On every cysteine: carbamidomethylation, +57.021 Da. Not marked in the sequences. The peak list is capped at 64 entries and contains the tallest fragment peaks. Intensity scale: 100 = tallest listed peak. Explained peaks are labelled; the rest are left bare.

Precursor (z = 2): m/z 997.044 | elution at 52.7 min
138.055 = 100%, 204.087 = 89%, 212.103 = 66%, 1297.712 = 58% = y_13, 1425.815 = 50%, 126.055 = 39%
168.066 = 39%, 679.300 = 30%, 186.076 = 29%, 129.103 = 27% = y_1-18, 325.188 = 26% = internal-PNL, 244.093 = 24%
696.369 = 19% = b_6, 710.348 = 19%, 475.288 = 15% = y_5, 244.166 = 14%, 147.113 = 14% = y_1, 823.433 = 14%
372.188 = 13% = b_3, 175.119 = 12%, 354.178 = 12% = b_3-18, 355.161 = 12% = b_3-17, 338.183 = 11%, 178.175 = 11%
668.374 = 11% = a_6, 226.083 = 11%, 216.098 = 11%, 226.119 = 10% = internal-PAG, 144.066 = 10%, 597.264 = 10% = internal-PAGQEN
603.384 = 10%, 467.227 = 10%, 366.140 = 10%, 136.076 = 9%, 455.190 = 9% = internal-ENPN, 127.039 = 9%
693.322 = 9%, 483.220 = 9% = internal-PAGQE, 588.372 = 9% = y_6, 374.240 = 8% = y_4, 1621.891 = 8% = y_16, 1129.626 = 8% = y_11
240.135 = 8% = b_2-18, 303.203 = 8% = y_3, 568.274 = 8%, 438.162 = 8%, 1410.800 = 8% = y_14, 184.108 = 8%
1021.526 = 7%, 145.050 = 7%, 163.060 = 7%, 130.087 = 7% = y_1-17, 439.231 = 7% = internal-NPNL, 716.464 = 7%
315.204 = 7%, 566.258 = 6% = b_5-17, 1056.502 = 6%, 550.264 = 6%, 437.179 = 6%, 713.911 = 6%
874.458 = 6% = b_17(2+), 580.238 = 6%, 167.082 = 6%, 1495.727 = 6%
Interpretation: KENPNLPAGQENIITAGVK (99%)
Formula: C86H145N25O29 | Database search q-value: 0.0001

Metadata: Digestion protease: trypsin. Measured on Orbitrap Fusion Lumos (HCD).